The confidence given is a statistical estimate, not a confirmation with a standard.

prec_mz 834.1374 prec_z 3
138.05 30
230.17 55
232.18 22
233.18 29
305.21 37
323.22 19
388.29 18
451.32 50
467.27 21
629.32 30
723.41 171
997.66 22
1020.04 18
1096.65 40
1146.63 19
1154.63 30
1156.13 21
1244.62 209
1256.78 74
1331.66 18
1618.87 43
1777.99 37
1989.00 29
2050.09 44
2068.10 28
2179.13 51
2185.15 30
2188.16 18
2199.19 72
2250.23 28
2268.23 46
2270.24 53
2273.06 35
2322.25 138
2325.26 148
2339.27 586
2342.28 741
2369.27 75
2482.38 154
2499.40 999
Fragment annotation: 451.32 [y_1 +K(tmtpro)] | 997.66 [y_3 +NK(tmtpro)] | 1256.78 [y_6 +SAT] | 1777.99 [y_11] | 723.41 [b_3 +(tmtpro)-RFD] | 1244.62 [b_8] | 1331.66 [b_9 +S] | 2050.09 [b_13] | 305.21 [whole tag]
Peptide candidates:
* (tmtpro)-RFDGYVSDSATNK(tmtpro)K(tmtpro) | 90%
Modifications: a TMTpro tag on the N-terminus, a TMTpro tag on K13 and a TMTpro tag on K14 | Elemental formula: C92[13C]21H181N23[15N]6O33 | Calculated monoisotopic mass: 2499.3903 Da | Precursor mass error: +0.0 ppm | Matched intensity: 15% | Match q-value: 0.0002 | Protein: Long-chain fatty acid transport protein 1 (Slc27a1, P97849) | Taxon: Rattus norvegicus | Residues whose order the peaks leave open: R1-D3, G4-D8, A10-T11, N12-K13

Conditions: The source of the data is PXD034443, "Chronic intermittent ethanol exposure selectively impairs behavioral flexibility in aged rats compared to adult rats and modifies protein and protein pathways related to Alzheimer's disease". The biological source of the sample is Rattus norvegicus. Sample conditions: material: hippocampus; time: aged (70 weeks old at start); tmt mix: ethanol gavage and water gavage rats; fraction: 11. Protease: trypsin. Acquisition instrument: Q Exactive HF.